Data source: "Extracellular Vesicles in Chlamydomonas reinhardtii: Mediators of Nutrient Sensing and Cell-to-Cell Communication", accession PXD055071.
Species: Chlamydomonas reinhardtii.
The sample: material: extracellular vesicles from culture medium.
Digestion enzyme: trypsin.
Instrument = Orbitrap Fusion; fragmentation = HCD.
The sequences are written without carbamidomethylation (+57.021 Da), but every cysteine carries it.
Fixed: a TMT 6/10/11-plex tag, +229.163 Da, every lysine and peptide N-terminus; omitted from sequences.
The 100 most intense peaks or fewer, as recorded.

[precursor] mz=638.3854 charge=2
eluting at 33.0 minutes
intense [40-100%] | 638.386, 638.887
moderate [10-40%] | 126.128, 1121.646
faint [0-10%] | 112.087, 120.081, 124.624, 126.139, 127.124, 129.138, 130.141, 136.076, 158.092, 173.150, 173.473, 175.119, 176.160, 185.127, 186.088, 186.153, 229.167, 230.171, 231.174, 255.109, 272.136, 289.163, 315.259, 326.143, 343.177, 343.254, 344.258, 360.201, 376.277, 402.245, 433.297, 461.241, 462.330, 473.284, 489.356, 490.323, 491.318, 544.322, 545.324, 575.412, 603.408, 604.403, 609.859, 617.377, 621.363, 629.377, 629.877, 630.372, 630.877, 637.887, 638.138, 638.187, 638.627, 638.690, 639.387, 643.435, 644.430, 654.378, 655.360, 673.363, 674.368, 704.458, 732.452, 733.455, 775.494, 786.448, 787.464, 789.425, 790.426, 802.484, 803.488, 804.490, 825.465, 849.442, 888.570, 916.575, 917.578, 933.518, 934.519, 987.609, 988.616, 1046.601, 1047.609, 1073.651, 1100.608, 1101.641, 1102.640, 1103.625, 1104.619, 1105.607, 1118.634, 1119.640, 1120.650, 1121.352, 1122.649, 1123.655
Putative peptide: LFLEALANR
Match probability: 0.99
Calculated monoisotopic mass: 1274.7550 Da
Intensity explained: 80%
Bond coverage: 8 of 8
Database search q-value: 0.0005
Residues the ladder does not order: none
Peak identities:
m/z 112.09: Imm-R-NH3
m/z 120.08: Imm-F
m/z 126.13: reporter ion
m/z 127.12: reporter ion
m/z 129.14: reporter ion
m/z 130.14: reporter ion
m/z 158.09: y1-NH3
m/z 175.12: y1
m/z 185.13: internal AL
m/z 186.09: internal AN
m/z 230.17: tag ion
m/z 231.17: tag ion+i
m/z 272.14: y2-NH3
m/z 289.16: y2
m/z 315.26: a1
m/z 343.18: y3-NH3
m/z 343.25: b1
m/z 344.26: b1+i
m/z 360.20: y3
m/z 461.24: internal FLEA
m/z 462.33: a2
m/z 473.28: y4
m/z 490.32: b2
m/z 544.32: y5
m/z 545.32: y5+i
m/z 575.41: a3
m/z 603.41: b3
m/z 629.38: precursor-H2O(2+)
m/z 629.88: precursor-NH3(2+)
m/z 638.39: precursor(2+)
m/z 638.89: precursor(2+)+i
m/z 639.39: precursor(2+)+2i
m/z 655.36: y6-H2O
m/z 673.36: y6
m/z 674.37: y6+i
m/z 704.46: a4
m/z 732.45: b4
m/z 733.46: b4+i
m/z 775.49: a5
m/z 786.45: y7
m/z 803.49: b5
m/z 804.49: b5+i
m/z 916.58: b6
m/z 917.58: b6+i
m/z 933.52: y8
m/z 934.52: y8+i
m/z 987.61: b7
m/z 988.62: b7+i